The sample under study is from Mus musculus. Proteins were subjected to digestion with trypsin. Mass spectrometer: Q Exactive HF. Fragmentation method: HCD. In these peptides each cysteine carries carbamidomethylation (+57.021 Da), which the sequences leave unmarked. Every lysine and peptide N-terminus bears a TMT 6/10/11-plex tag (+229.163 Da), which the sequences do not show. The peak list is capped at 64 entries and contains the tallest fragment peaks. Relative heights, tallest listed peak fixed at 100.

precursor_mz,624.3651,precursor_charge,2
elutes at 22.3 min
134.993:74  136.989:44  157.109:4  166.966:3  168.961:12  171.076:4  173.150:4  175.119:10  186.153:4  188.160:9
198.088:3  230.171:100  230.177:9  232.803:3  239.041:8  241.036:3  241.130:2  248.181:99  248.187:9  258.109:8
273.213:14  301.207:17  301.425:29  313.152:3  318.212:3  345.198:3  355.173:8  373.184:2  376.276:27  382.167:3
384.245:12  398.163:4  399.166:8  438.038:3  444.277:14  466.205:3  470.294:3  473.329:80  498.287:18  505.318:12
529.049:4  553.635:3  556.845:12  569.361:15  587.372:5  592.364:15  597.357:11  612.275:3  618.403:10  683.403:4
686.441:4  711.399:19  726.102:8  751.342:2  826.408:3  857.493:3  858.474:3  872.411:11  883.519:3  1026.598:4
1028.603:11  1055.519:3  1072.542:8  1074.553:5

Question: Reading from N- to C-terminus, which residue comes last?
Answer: Lysine (K).

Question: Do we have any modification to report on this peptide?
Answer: Yes. To report: oxidation on M2.

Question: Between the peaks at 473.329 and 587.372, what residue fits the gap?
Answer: Difference 114.043, in line with asparagine (N) (residue mass 114.043).

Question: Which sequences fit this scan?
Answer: AM(+15.99)NVNPK, 99%

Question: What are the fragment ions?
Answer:
intact tag: 230.171
a1: 273.213
b1: 301.207
y1: 376.276
b2-64: 384.245
y2: 473.329
b3-64: 498.287
y3-18: 569.361
y3: 587.372
precursor-64^2: 592.364
b4-64: 597.357
y4: 686.441
b5-64: 711.399
y6-64: 883.519

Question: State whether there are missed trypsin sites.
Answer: No, none.

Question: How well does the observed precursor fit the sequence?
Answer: By calculation the m/z is 624.3627, which means an error of +3.8 ppm.